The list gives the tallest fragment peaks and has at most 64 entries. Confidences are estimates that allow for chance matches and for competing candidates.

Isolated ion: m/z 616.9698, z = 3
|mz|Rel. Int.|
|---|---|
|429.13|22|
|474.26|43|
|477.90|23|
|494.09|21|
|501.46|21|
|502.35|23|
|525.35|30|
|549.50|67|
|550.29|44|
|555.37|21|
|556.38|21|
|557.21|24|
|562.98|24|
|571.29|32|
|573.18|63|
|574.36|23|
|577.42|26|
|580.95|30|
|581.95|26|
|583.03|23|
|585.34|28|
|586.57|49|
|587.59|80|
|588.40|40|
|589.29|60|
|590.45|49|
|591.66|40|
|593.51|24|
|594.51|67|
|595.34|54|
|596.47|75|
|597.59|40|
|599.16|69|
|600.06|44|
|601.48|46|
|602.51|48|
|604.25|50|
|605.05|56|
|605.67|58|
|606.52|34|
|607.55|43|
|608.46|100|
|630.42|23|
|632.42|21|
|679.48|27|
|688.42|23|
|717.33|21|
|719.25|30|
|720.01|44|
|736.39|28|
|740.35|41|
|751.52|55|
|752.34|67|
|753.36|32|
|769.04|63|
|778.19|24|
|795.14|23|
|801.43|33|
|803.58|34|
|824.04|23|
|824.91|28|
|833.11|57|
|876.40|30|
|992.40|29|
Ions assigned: y4 (429.13), b5 (525.35), b9^2 (549.50), y5-H2O (571.29), y5 (589.29), y9^2 (599.16), y11^2 (719.25), y6 (752.34), y6+i (753.36), y12^2 (769.04), b13^2 (803.58), y13^2 (833.11)
Putative peptide: SPQVLKEWEYC(+57.02)GQPK
Estimated probability: 99%
Formula: C83H125N21O25S; Calculated mass: 1847.8876 Da; Precursor mass error: -0.0 ppm; Explained intensity: 22%; Bonds covered: 9 of 14; Protein's organism: Mus musculus; Order not shown by the fragments: S1-P2, E7-E9, G12-Q13, P14-K15

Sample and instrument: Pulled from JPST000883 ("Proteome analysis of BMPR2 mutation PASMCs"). In terms of species, the sample is from Mus musculus. Experimental condition: material: pulmonary artery smooth muscle cells; genotype: BMPR2 mutant, PERK conditional knockout; treatment: hypoxia. Enzyme used for proteolysis: trypsin. Acquisition instrument: Orbitrap Fusion ETD. Fragments were measured at unit resolution, so match them within 0.5 m/z.